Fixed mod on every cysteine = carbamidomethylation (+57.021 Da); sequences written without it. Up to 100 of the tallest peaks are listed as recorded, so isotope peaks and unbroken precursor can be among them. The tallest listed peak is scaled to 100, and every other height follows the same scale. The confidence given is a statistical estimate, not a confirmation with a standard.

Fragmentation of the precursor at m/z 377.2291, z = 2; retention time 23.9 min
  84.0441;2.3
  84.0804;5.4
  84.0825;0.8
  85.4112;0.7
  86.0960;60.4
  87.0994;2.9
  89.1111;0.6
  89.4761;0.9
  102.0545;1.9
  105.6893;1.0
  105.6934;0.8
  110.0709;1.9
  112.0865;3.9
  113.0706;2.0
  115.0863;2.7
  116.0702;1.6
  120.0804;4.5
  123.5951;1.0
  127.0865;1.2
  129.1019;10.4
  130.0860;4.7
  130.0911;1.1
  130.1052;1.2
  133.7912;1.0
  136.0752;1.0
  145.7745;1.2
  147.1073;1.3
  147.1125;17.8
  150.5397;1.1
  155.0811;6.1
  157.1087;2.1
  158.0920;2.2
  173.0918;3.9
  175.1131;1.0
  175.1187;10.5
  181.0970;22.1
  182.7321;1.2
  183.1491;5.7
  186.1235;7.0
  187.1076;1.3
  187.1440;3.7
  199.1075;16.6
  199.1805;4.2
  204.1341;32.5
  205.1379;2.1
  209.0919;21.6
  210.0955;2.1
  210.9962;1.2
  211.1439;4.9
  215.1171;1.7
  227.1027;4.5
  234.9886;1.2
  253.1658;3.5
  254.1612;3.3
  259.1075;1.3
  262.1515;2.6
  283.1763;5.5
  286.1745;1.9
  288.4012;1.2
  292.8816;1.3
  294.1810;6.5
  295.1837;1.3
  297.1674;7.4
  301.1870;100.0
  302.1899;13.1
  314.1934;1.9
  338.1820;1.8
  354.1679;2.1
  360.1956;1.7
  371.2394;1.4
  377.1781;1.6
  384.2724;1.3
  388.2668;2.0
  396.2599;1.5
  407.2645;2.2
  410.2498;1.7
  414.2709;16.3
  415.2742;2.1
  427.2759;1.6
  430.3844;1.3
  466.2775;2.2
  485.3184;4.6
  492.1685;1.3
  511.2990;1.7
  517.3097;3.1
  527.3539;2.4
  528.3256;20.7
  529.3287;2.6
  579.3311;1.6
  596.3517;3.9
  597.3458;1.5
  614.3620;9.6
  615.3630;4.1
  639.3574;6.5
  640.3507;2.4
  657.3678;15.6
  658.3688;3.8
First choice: EPILPGK
Match confidence: 98%
Mass error: +0.5 ppm | Matched intensity: 62% | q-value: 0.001 | Source protein: DUF1573 domain-containing protein (Fjoh_4968, A5F9Z9) | Position in protein: 92-98 | Protein's organism: Flavobacterium johnsoniae | Measured neutral mass: 752.444 Da
Matched peaks: 84.0441 = E-H2O immonium | 84.0804 = K-NH3 immonium | 86.0960 = L/I immonium | 87.0994 = L/I immonium 13C | 102.0545 = a1 | 127.0865 = PG-CO internal | 129.1019 = y1-H2O | 130.0860 = y1-NH3 | 130.1052 = y1-H2O 13C | 147.1125 = y1 | 155.0811 = PG internal | 183.1491 = PI-CO internal | 186.1235 = y2-H2O | 187.1076 = y2-NH3 | 199.1075 = a2 | 204.1341 = y2 | 205.1379 = y2 13C | 209.0919 = b2-H2O | 210.0955 = b2-H2O 13C | 211.1439 = PI internal | 227.1027 = b2 | 283.1763 = y3-H2O | 301.1870 = y3 | 302.1899 = y3 13C | 396.2599 = y4-H2O | 414.2709 = y4 | 415.2742 = y4 13C | 527.3539 = y5

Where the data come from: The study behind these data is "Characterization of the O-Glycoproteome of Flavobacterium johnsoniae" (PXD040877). This one is from Flavobacterium johnsoniae UW101. Digestion: trypsin. Spectrometer: Orbitrap Fusion Lumos.